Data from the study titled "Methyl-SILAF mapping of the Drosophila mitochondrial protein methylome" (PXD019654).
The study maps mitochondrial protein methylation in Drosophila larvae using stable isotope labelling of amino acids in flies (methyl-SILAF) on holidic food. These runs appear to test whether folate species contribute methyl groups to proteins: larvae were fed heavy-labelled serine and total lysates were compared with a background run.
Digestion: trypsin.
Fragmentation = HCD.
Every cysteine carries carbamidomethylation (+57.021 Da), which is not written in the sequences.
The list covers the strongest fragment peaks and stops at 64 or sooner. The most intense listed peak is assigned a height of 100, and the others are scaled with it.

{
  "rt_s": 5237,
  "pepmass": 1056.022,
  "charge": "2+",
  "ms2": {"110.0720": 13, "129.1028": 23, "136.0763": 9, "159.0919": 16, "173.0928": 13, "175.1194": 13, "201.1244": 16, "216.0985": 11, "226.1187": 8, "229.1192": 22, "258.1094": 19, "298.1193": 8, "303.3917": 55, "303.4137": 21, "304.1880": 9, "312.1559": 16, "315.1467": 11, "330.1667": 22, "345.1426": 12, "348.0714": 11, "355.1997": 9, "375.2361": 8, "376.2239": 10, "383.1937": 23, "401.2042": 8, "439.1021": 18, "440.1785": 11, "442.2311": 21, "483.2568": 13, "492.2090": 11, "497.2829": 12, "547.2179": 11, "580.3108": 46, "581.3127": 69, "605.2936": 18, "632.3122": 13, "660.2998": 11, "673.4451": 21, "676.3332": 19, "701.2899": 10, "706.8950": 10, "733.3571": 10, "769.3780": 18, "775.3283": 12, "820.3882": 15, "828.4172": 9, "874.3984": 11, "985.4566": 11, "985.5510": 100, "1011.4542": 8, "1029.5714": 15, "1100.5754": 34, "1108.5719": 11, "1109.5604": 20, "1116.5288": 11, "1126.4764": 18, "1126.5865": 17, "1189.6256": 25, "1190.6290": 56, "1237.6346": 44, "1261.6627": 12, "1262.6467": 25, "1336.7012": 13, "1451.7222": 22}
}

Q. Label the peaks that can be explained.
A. 175.1194 = y1, 375.2361 = y3, 985.5510 = y9, 1100.5754 = y10, 1237.6346 = y11, 1336.7012 = y12, 1451.7222 = y13, 216.0985 = b2, 345.1426 = b3, 547.2179 = b4, 660.2998 = b5, 775.3283 = b6, 874.3984 = b7, 1011.4542 = b8, 1126.4764 = b9, 110.0720 = imm H, 159.0919 = imm W

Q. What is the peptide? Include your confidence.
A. TNEW(ox)IDVHDPATNQVVTR
Estimated confidence: 0.90
Could also be: n/a